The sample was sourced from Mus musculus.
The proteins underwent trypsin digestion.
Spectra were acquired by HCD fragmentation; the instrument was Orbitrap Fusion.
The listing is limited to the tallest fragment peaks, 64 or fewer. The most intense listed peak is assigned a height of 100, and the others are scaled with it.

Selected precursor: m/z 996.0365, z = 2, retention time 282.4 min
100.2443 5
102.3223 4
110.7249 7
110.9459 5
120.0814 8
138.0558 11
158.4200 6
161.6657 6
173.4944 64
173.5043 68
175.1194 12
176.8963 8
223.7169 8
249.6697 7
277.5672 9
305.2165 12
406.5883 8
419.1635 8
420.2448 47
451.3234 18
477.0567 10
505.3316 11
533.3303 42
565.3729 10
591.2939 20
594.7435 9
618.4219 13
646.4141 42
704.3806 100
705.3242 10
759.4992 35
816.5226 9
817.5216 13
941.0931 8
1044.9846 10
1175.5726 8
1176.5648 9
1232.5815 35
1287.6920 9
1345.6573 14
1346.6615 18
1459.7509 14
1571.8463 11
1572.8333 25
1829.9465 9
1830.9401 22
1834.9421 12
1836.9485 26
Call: [TMTpro]-DLLLGPC[Carbamidomethyl]VDLPMTSR
Assignment confidence: confident
Chemical formula: C80[13C]7H148N20[15N]2O26S2
Precursor error: +1.6 ppm
Matched intensity: 50%
Bonds covered: 8 of 14
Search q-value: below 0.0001
Protein: Rho guanine nucleotide exchange factor 2 (Arhgef2, Q60875)
Position in protein: 668-682
Species: Mus musculus
Observed mass: 1990.058 Da
Fragment annotation:
- y6, 704.3806
- b1, 420.2448
- b3, 646.4141
- b2, 533.3303
- b4, 759.4992
- y11, 1232.5815
- y5, 591.2939
- y12 isotope, 1346.6615
- y12, 1345.6573
- a3, 618.4219
- y1, 175.1194
- cleaved tag, 305.2165
- y14, 1571.8463
- a2, 505.3316
- b9, 1287.6920
- b5, 816.5226
- y10, 1175.5726